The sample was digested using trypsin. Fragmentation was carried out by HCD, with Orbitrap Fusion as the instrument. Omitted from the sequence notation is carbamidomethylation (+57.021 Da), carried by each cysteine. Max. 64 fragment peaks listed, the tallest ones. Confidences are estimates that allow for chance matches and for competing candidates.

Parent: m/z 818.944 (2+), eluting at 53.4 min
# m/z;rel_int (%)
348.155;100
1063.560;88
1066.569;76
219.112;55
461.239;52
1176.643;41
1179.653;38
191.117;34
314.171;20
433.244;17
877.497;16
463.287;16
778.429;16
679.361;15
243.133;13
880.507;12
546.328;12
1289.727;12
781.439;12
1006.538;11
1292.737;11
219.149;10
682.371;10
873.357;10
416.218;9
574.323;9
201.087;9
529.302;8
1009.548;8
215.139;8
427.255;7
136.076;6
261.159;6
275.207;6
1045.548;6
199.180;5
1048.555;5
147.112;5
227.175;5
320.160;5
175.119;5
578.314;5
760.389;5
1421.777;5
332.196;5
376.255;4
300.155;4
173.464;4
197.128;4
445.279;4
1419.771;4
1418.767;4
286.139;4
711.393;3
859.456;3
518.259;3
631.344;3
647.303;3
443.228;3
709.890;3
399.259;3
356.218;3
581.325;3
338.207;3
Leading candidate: FAELLGEVVTDSTKK (0.99)
Mods: none
Elemental formula: C73H121N17O25
Share of listed intensity explained: 71%
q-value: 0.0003
Observed mass: 1635.873 Da
Fragment ions: 348.16 -> b3; 1063.56 -> y10; 219.11 -> b2; 461.24 -> b4; 1176.64 -> y11; 191.12 -> a2; 314.17 -> internal AEL; 433.24 -> a4; 877.50 -> y8; 463.29 -> y4; 778.43 -> y7; 679.36 -> y6; 243.13 -> internal EL; 546.33 -> a5; 1289.73 -> y12; 1006.54 -> y9; 574.32 -> b5; 201.09 -> internal AE; 215.14 -> internal EL-CO; 427.26 -> internal AELL; 275.21 -> y2; 1045.55 -> y10-H2O; 199.18 -> internal LL-CO; 147.11 -> y1; 227.18 -> internal LL; 320.16 -> a3; 578.31 -> y5; 760.39 -> b7; 376.26 -> y3; 300.16 -> internal LGE; 445.28 -> y4-H2O; 1419.77 -> y13 isotope; 1418.77 -> y13; 286.14 -> internal GEV; 859.46 -> b8; 631.34 -> b6; 443.23 -> b4-H2O; 709.89 -> y13++; 356.22 -> internal ELL; 338.21 -> internal ELL-H2O